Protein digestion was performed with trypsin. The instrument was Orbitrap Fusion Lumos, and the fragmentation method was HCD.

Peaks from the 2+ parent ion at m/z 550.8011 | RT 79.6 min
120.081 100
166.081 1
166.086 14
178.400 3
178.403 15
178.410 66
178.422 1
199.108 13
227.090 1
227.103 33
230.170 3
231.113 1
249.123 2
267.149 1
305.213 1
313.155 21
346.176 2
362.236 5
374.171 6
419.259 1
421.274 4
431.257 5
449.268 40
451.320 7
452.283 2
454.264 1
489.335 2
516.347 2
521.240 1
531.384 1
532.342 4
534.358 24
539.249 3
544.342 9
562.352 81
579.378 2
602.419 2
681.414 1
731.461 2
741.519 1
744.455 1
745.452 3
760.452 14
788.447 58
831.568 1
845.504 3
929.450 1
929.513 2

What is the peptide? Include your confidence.
[TMTpro]-GSIPEFF 95%

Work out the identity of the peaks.
| m/z | ion |
|---|---|
| 166.086 | y1 |
| 313.155 | y2 |
| 539.249 | y4 |
| 362.236 | b1 |
| 449.268 | b2 |
| 562.352 | b3 |
| 788.447 | b5 |
| 521.240 | y4-H2O |
| 431.257 | b2-H2O |
| 544.342 | b3-H2O |
| 421.274 | a2 |
| 534.358 | a3 |
| 760.452 | a5 |
| 199.108 | internal PE-CO |
| 227.103 | internal PE |
| 374.171 | internal PEF |
| 120.081 | immonium F |
| 305.213 | intact tag |

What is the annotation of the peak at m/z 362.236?
What appears at m/z 362.236 is b1, namely the first residue (G), charge 1+.

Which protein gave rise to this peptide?
L-aminoadipate-semialdehyde dehydrogenase-phosphopantetheinyl transferase (AASDHPPT, Q9NRN7), residues 139 to 145.

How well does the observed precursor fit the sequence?
Since the calculated m/z is 550.8010, the error works out to +0.2 ppm.

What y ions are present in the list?
y1, y2 and y4.